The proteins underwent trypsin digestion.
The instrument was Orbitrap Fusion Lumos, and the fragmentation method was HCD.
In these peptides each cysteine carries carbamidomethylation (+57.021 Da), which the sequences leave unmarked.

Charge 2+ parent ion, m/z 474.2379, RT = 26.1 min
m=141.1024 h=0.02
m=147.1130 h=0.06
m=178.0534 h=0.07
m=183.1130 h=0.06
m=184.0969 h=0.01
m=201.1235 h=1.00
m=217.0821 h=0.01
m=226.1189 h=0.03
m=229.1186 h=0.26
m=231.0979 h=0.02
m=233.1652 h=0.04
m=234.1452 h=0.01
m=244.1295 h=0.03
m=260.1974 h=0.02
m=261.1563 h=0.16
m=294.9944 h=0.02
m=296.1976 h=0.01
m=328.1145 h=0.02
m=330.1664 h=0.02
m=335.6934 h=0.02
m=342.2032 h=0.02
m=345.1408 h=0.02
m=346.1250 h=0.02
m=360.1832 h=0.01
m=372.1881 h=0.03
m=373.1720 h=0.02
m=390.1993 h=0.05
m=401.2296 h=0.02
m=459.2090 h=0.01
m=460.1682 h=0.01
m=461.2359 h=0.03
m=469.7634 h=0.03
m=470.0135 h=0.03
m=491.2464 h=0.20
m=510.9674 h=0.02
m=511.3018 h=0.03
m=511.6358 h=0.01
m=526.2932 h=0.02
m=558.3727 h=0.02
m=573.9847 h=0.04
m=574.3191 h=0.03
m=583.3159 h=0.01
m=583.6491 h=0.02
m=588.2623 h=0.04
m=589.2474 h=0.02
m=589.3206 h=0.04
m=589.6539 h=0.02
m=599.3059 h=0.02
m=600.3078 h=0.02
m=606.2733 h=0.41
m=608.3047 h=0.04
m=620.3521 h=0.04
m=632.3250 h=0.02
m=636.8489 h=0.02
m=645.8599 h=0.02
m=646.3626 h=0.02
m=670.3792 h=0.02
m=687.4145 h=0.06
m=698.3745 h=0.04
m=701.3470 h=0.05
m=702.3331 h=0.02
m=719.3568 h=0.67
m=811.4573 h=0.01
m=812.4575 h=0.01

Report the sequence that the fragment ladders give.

The precursor is at m/z 474.2379, its charge is 2+, and its neutral mass is 946.461 Da.

The y series is read from the C-terminus and starts from water plus a proton (19.018):
y1 147.1130: +128.0952 = K
y2 261.1563: +114.0433 = N
y3 390.1993: +129.0430 = E
y4 491.2464: +101.0471 = T
y5 606.2733: +115.0269 = D
y6 719.3568: +113.0835 = L/I
Step from the last y ion to MH+: 228.11 = a gap (could be D + L/I, or E + V, or M + P, in either order)

b ladder, read from the N-terminal end, beginning with a proton (1.007):
b2 229.1186: +228.1113 = a gap (could be D + L/I, or E + V, or M + P, in either order)
b3 342.2032: +113.0846 = L/I

The steps fix <228.1113>LDTENK, where a mass stands for residues that they leave open. Mass does not tell L from I, so L stands for either.

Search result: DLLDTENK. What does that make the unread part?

228.1113 = DL (calculated 228.111)
Calculated mass 946.461 Da; observed 946.461 Da.

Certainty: 0.99
Matched peaks:
m/z 201.12: a2
m/z 719.36: y6
m/z 606.27: y5
m/z 229.12: b2
m/z 491.25: y4
m/z 261.16: y2
m/z 147.11: y1
m/z 390.20: y3
m/z 701.35: y6-H2O
m/z 588.26: y5-H2O
m/z 244.13: y2-NH3
m/z 372.19: y3-H2O
m/z 346.13: int(DTE)
m/z 702.33: y6-NH3
m/z 328.11: int(DTE-H2O)
m/z 589.25: y5-NH3
m/z 330.17: int(LDT)
m/z 345.14: int(TEN)
m/z 231.10: int(TE)
m/z 342.20: b3
m/z 373.17: y3-NH3
m/z 360.18: y6 2+
m/z 460.17: int(DTEN)
m/z 217.08: int(DT)
m/z 459.21: int(LDTE)